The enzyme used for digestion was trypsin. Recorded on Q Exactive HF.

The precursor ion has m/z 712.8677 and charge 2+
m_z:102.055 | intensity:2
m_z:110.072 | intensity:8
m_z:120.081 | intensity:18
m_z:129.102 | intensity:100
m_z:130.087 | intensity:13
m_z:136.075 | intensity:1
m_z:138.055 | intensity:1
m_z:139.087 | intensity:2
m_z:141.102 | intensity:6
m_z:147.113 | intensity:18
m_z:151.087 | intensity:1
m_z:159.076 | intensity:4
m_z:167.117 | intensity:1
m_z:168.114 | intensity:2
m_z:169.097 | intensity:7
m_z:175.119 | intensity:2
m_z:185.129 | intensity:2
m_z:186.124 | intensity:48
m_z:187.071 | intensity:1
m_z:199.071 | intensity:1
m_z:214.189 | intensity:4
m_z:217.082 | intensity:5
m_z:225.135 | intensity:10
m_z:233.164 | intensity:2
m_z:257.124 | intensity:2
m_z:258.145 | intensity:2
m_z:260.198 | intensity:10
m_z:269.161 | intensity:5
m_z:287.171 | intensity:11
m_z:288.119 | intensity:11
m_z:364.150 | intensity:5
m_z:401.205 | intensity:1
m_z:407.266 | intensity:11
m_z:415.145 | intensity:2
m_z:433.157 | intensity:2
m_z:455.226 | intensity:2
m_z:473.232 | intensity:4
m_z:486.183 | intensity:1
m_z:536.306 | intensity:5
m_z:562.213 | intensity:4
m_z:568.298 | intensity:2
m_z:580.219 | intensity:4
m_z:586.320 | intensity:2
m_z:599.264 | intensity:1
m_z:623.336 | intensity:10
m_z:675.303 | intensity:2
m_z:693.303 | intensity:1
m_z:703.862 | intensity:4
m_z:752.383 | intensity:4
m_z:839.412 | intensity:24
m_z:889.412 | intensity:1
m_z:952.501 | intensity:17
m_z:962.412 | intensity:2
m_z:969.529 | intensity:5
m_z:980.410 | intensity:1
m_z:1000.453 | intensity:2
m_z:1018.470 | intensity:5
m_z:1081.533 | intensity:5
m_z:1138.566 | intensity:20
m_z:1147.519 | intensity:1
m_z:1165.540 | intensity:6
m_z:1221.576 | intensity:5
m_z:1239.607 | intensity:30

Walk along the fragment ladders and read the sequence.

Precursor at m/z 712.8677 and 2+, hence neutral mass 1423.721 Da.

The y series goes from the C-terminus, and its starting value is water plus a proton (19.018):
y1 147.113: +128.095 = K
y2 260.198: +113.085 = L/I
y3 407.266: +147.068 = F
y4 536.306: +129.040 = E
y5 623.336: +87.030 = S
y6 752.383: +129.047 = E
y7 839.412: +87.029 = S
y8 952.501: +113.089 = L/I
y9 1081.533: +129.032 = E
y10 1138.566: +57.033 = G
y11 1239.607: +101.041 = T
MH+ minus the last y ion: 185.12 = a gap that fits G + K (order open)

b series, read from the N-terminus, beginning at a proton (1.007):
b2 186.124: +185.117 = a gap that fits G + K (order open)
b3 287.171: +101.047 = T
b? 473.232: +186.061 = a gap that fits W, or A + D, or E + G (order open)
b? 586.320: +113.088 = L/I
b? 1018.470: +432.150 = an unresolved gap
b? 1165.540: +147.070 = F
From: last b ion; to: whole peptide (MH+ - H2O); difference: 241.18 = a gap that fits K + L/I (order open)

Reading, N- to C-terminus: [185.117]TGELSESEFLK (unresolved stretches are given as masses). Leu and Ile weigh the same, so both are written L.

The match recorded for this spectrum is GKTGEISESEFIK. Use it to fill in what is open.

GK accounts for the 185.117 gap (calc. 185.116).
Peptide mass: 1423.719 Da (calculated).

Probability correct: 99%
Matched peaks: 102.055 (imm(E)) | 120.081 (imm(F)) | 129.102 (y1-H2O) | 130.087 (y1-NH3) | 147.113 (y1) | 159.076 (int. TG) | 168.114 (b2-H2O) | 169.097 (b2-NH3) | 186.124 (b2) | 187.071 (int. GE) | 199.071 (int. SE-H2O) | 217.082 (int. SE) | 260.198 (y2) | 269.161 (b3-H2O) | 287.171 (b3) | 288.119 (int. TGE) | 364.150 (int. SEF) | 401.205 (int. TGEI) | 407.266 (y3) | 433.157 (int. SESE) | 455.226 (b5-H2O) | 473.232 (b5) | 536.306 (y4) | 586.320 (b6) | 623.336 (y5) | 703.862 (precursor-H2O^2) | 752.383 (y6) | 839.412 (y7) | 952.501 (y8) | 1000.453 (b10-H2O) | 1018.470 (b10) | 1081.533 (y9) | 1138.566 (y10) | 1147.519 (b11-H2O) | 1165.540 (b11) | 1239.607 (y11)